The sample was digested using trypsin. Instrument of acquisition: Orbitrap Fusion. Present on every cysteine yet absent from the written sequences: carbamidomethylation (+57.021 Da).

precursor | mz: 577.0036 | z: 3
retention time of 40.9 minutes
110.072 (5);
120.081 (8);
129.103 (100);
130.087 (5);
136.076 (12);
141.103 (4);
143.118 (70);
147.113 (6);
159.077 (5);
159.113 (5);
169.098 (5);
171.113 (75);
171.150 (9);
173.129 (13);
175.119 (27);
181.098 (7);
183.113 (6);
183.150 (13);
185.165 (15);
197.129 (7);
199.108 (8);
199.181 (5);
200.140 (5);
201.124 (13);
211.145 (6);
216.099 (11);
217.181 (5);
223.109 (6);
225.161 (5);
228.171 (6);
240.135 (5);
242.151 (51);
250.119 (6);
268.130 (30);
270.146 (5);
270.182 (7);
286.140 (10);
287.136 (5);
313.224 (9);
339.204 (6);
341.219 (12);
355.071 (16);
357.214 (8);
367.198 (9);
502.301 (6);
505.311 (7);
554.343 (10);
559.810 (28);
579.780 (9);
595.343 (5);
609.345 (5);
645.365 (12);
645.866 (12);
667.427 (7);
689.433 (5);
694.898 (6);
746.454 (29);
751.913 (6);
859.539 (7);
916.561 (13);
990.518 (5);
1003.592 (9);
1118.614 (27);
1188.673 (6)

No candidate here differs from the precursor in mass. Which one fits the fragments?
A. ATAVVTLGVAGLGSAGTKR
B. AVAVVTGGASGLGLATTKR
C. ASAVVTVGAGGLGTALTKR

It's B: AVAVVTGGASGLGLATTKR.

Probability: 0.99
Interpreted peaks: 175.119 -> y1, 505.311 -> y4, 689.433 -> y6, 746.454 -> y7, 859.539 -> y8, 916.561 -> y9, 1003.592 -> y10, 502.301 -> y10++, 1188.673 -> y13, 645.365 -> y14++, 694.898 -> y15++, 171.113 -> b2, 242.151 -> b3, 341.219 -> b4, 143.118 -> a2, 313.224 -> a4, 216.099 -> int(TGG), 270.182 -> int(VAV), 287.136 -> int(TGGA), 357.214 -> int(VVTG), 645.866 -> y14++ isotope